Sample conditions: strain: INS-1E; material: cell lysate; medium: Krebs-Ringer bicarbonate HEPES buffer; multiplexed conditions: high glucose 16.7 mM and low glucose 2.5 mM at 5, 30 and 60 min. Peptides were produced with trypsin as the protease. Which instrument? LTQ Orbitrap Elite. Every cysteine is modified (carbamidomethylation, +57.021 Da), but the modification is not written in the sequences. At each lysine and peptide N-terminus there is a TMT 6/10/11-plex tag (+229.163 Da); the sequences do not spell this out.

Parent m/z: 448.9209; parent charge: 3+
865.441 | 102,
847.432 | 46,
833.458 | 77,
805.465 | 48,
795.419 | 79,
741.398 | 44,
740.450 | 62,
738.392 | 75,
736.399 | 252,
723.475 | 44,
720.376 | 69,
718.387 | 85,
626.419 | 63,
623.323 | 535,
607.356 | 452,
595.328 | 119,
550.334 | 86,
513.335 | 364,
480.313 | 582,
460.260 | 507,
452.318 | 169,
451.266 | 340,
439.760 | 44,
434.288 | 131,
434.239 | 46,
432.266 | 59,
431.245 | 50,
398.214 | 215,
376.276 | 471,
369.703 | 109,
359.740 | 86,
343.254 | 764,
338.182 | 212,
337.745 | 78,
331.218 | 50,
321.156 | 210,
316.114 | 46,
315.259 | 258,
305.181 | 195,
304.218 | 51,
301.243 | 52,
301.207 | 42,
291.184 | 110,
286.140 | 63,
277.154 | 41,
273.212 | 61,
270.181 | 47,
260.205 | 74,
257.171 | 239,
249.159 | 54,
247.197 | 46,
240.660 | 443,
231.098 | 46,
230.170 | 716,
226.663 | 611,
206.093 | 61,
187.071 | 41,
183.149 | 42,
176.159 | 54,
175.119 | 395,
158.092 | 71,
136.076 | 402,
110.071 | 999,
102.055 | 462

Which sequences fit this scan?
{"LHEEGVIYR": 0.99}

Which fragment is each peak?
[(175.119, "y1"), (338.182, "y2"), (451.266, "y3"), (550.334, "y4"), (607.356, "y5"), (736.399, "y6"), (865.441, "y7"), (343.254, "b1"), (480.313, "b2"), (240.660, "b2++"), (305.181, "b3++"), (738.392, "b4"), (369.703, "b4++"), (795.419, "b5"), (398.214, "b5++"), (158.092, "y1-NH3"), (321.156, "y2-NH3"), (434.239, "y3-NH3"), (718.387, "y6-H2O"), (847.432, "y7-H2O"), (315.259, "a1"), (452.318, "a2"), (187.071, "int. EG"), (249.159, "int. IY-CO"), (270.181, "int. GVI"), (277.154, "int. IY"), (286.140, "int. EGV"), (316.114, "int. EEG"), (102.055, "immonium E"), (110.071, "immonium H"), (136.076, "immonium Y"), (230.170, "intact tag")]

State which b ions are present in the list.
b1, b2, b3, b4 and b5.

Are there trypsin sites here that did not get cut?
No, none.

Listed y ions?
y1, y2, y3, y4, y5, y6 and y7.